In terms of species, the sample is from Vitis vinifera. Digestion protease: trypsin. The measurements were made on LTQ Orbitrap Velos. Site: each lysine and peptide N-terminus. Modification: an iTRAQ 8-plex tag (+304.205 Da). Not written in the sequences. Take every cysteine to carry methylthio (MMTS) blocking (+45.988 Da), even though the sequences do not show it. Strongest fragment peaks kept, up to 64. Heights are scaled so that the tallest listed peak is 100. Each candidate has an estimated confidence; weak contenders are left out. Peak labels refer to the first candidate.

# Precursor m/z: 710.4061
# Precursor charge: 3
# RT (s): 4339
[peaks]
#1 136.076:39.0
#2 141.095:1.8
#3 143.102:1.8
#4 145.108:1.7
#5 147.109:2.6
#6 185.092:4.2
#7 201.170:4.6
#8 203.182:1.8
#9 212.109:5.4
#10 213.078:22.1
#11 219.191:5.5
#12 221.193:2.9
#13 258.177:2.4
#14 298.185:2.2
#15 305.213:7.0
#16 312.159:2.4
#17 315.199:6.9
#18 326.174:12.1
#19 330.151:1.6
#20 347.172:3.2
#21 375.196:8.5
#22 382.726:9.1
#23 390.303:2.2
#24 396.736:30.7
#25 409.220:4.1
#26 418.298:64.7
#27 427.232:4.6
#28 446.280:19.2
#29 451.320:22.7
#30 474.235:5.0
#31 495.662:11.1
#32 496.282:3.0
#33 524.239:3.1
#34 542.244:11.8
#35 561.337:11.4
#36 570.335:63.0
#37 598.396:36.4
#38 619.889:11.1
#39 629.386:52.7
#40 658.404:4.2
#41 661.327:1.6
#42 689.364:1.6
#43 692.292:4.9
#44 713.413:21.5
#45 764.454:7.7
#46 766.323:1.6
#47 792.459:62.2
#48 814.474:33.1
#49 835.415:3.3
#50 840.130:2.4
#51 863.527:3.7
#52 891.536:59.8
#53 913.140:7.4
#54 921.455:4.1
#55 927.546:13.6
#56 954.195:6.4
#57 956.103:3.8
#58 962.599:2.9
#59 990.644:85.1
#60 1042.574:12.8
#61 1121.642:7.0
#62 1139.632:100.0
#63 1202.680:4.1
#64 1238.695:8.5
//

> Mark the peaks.
136.076	Imm-Y
305.213	whole tag
312.159	internal VPD
326.174	internal PDL
390.303	a1
418.298	b1
451.320	y1
474.235	internal PNYV
542.244	internal PDLTD
598.396	y2
629.386	b3
713.413	y3
764.454	a4
792.459	b4
814.474	y4
863.527	a5
891.536	b5
927.546	y5
1042.574	y6
1139.632	y7
1202.680	b8
1238.695	y8

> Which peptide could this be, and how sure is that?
{"LPNYVVPDLTDFK": "very high"}

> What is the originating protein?
Uncharacterized protein (CK203_022186, A0A438FZJ8), residues 80 to 92 (other genes whose proteins hold it: 2).

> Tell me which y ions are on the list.
y1, y2, y3, y4, y5, y6, y7 and y8.